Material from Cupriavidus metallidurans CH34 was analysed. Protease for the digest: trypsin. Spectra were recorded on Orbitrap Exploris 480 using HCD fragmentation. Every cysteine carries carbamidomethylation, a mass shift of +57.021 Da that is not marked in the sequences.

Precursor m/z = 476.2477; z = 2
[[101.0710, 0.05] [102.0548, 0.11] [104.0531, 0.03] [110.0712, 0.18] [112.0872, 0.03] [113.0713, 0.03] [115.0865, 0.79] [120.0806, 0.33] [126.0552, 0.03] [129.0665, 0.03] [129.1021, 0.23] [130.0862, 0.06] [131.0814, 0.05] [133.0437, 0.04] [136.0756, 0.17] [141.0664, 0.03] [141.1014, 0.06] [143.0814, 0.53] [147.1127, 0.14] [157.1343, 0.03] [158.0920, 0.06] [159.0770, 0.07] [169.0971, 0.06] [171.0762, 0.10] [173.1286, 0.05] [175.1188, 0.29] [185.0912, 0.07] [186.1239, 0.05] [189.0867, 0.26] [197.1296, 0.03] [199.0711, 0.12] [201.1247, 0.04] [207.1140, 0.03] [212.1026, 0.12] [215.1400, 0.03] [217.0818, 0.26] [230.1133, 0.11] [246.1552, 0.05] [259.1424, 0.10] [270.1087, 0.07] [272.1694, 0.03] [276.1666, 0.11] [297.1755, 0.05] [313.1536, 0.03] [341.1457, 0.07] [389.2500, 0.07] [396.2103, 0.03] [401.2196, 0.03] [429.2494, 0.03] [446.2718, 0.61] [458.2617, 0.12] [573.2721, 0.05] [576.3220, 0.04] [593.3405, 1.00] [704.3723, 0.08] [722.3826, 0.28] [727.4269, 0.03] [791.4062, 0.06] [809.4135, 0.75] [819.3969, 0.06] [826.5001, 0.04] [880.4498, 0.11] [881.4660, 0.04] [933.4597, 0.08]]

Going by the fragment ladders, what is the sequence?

The neutral mass of the precursor (m/z 476.2477, 2+) is 950.481 Da.

Series: y; read from: C-terminus; start: water plus a proton (19.018):
y1 175.1188: +156.1010 = R
y2 276.1666: +101.0478 = T
y3 389.2500: +113.0834 = L/I
y4 446.2718: +57.0218 = G
y5 593.3405: +147.0687 = F
y6 722.3826: +129.0421 = E
y7 809.4135: +87.0309 = S
y8 880.4498: +71.0363 = A
From the end of the y ladder to the whole peptide (MH+): 71.04 = A

In the b series, reading runs from the N-terminus and begins at a proton (1.007):
b2 143.0814: +142.0741 = possibly A + A
b3 230.1133: +87.0319 = S

The spectrum matches AASEFGLTR, whose calculated mass is 950.482 Da. The ladders do not distinguish L from I.

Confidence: very high, 99%
Matched peaks:
ion	m/z
y1	175.12
y2	276.17
y3	389.25
y4	446.27
y5	593.34
y5(2+)	297.18
y6	722.38
y7	809.41
y8	880.45
b2	143.08
b3	230.11
y1-NH3	158.09
y2-NH3	259.14
y4-NH3	429.25
y6-H2O	704.37
y7-H2O	791.41
y7-H2O(2+)	396.21
b3-H2O	212.10
b4-H2O	341.15
a2	115.09
internal AS-CO	131.08
internal AS-H2O	141.07
internal AS	159.08
internal SE-CO	189.09
internal LT-H2O	197.13
internal SE-H2O	199.07
internal LT	215.14
internal SE	217.08
E immonium	102.05
R-NH3 immonium	112.09
F immonium	120.08